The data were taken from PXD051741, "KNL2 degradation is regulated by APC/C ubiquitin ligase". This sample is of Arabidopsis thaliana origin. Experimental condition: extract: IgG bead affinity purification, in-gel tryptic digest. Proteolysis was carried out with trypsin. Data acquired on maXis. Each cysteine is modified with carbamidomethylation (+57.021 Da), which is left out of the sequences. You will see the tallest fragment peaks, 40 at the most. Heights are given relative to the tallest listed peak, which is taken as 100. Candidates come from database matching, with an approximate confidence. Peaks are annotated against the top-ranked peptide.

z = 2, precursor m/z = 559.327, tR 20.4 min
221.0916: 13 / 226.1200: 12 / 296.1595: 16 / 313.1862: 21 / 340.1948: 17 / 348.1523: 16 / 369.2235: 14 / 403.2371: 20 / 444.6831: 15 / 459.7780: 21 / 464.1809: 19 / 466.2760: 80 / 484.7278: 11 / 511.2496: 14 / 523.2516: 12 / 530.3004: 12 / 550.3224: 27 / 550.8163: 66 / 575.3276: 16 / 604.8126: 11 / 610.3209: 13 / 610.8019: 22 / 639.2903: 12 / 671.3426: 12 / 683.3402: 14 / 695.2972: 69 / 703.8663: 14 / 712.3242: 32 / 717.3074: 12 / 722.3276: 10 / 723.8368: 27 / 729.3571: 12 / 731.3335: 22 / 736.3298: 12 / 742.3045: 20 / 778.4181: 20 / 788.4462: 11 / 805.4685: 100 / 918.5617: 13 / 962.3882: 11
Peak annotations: [(296.1595, "b(3)-NH3"), (313.1862, "b(3)"), (340.1948, "int(PNK)"), (369.2235, "y(3)"), (403.2371, "y(7)++"), (459.7780, "y(8)++"), (466.2760, "y(4)"), (550.3224, "precursor-H2O++"), (550.8163, "precursor-NH3++"), (788.4462, "y(7)-NH3"), (805.4685, "y(7)")]
Ranked matches: {"QALPNKPPPR": "75%", "something unlisted": "25%"}
Precursor neutral mass: 1116.639 Da